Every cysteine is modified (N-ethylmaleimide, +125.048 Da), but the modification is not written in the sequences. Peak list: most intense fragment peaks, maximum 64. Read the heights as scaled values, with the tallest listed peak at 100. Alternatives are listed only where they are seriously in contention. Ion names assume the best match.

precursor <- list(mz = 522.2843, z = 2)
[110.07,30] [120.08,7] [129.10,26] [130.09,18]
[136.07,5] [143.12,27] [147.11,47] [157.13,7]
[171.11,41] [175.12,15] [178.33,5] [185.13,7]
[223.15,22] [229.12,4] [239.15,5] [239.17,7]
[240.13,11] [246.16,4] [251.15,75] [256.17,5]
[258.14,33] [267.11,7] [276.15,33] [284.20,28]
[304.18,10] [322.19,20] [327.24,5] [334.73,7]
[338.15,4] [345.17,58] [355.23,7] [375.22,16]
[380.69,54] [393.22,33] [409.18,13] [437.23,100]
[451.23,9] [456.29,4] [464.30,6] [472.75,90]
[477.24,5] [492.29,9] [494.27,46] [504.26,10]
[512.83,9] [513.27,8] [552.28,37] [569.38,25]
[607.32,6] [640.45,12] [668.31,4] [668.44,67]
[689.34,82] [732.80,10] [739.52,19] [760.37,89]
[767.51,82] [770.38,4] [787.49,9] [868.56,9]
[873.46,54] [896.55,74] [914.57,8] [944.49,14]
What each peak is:
| m/z | ion |
|---|---|
| 175.12 | y1 |
| 552.28 | y4 |
| 689.34 | y5 |
| 345.17 | y5^2+ |
| 760.37 | y6 |
| 380.69 | y6^2+ |
| 873.46 | y7 |
| 437.23 | y7^2+ |
| 944.49 | y8 |
| 472.75 | y8^2+ |
| 171.11 | b2 |
| 284.20 | b3 |
| 355.23 | b4 |
| 492.29 | b5 |
| 607.32 | b6 |
| 770.38 | b7 |
| 143.12 | a2 |
| 327.24 | a4 |
| 464.30 | a5 |
| 157.13 | int. AL-28 |
| 185.13 | int. AL |
| 322.19 | int. LAH |
| 393.22 | int. ALAH |
| 110.07 | Imm-H |
| 136.07 | Imm-Y |
Top hit: VALAHDYVR
How sure: near certain
Mods: none
Molecular formula: C47H74N14O13
Calculated monoisotopic mass: 1042.5560 Da
Precursor error: -1.8 ppm
Share of listed intensity explained: 52%
Cleavages seen: 8 of 8
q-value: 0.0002
Precursor neutral mass: 1042.554 Da
Peptide ends: one end was not made by the enzyme

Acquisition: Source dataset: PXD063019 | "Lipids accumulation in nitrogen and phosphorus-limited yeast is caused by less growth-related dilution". Organisms in this study: Yarrowia lipolytica and Rhodotorula toruloides. Digestion was done with trypsin. For these spectra the fragmentation method was HCD.